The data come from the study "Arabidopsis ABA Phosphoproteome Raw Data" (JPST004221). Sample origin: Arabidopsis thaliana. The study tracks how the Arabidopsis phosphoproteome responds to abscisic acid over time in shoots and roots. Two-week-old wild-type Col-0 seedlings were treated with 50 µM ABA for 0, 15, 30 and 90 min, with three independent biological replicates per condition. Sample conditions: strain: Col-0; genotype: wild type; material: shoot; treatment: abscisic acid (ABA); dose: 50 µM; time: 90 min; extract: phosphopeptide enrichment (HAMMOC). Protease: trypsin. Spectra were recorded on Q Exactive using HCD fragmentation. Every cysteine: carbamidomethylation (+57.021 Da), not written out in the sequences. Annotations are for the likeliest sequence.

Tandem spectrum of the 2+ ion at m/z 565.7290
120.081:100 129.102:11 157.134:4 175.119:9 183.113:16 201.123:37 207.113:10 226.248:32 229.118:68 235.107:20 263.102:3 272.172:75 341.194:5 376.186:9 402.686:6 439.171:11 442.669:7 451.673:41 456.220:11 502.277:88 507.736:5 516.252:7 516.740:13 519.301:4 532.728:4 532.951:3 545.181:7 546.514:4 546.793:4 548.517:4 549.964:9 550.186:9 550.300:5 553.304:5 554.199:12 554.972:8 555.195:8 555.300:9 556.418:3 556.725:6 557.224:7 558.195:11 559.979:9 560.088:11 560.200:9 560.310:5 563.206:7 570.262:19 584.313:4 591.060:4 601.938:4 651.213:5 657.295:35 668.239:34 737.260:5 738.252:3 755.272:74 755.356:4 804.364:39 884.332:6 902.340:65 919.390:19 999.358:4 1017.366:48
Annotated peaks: 175.119 [y1]; 272.172 [y2]; 439.171 [y3]; 554.199 [y4]; 668.239 [y5]; 755.272 [y6]; 902.340 [y7]; 451.673 [y7(2+)]; 1017.366 [y8]; 229.118 [b2]; 376.186 [b3]; 341.194 [y3-98]; 456.220 [y4-98]; 570.262 [y5-98]; 651.213 [y5-17]; 657.295 [y6-98]; 737.260 [y6-18]; 738.252 [y6-17]; 804.364 [y7-98]; 884.332 [y7-18]; 402.686 [y7-98(2+)]; 442.669 [y7-18(2+)]; 919.390 [y8-98]; 999.358 [y8-18]; 201.123 [a2]; 516.740 [precursor-98(2+)]; 556.725 [precursor-18(2+)]; 207.113 [internal FS-28]; 235.107 [internal FS]; 263.102 [internal DF]; 120.081 [imm. F]; 557.224 [precursor-18(2+) M+1]
Peptide: LDFSNDS(+79.97)PR 99%
Chemical formula: C44H68N13O20P
Theoretical neutral mass: 1129.4441 Da
Matched intensity: 72%
Bond coverage: 8 of 8
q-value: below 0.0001
Precursor neutral mass: 1129.443 Da
Order taken from the database: none